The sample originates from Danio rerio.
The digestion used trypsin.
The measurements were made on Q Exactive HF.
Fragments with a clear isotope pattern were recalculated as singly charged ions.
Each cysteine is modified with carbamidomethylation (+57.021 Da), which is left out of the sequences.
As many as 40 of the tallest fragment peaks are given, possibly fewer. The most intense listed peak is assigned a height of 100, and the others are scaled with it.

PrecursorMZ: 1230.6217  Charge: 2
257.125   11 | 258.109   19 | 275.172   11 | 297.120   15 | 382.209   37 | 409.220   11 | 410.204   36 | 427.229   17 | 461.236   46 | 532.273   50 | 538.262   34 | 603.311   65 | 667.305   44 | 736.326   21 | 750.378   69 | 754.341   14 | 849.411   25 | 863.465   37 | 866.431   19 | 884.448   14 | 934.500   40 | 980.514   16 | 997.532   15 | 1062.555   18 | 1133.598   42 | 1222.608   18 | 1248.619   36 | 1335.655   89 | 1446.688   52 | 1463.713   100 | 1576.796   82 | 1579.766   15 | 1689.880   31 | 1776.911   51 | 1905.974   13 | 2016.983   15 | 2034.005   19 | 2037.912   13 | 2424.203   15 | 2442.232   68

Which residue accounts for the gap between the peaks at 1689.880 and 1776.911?
The separation is 87.031, consistent with serine (S) at residue mass 87.032.

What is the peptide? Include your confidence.
QQGIQESLIQSDAQALFAAGEQK 99%

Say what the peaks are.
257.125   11 [b2] | 258.109   19 [int QE] | 275.172   11 [y2] | 297.120   15 [b3-NH3] | 382.209   37 [?] | 409.220   11 [b4-H2O] | 410.204   36 [b4-NH3] | 427.229   17 [b4] | 461.236   46 [y4] | 532.273   50 [y5] | 538.262   34 [b5-NH3] | 603.311   65 [y6] | 667.305   44 [b6-NH3] | 736.326   21 [?] | 750.378   69 [y7] | 754.341   14 [b7-NH3] | 849.411   25 [?] | 863.465   37 [y8] | 866.431   19 [b8-H2O] | 884.448   14 [b8] | 934.500   40 [y9] | 980.514   16 [b9-NH3] | 997.532   15 [b9] | 1062.555   18 [y10] | 1133.598   42 [y11] | 1222.608   18 [?] | 1248.619   36 [y12] | 1335.655   89 [y13] | 1446.688   52 [y14-NH3] | 1463.713   100 [y14] | 1576.796   82 [y15] | 1579.766   15 [b15-H2O] | 1689.880   31 [y16] | 1776.911   51 [y17] | 1905.974   13 [?] | 2016.983   15 [y19-NH3] | 2034.005   19 [y19] | 2037.912   13 [?] | 2424.203   15 [?] | 2442.232   68 [?]

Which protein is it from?
Annexin (anxa5b, Q803A1), residues 160 to 182.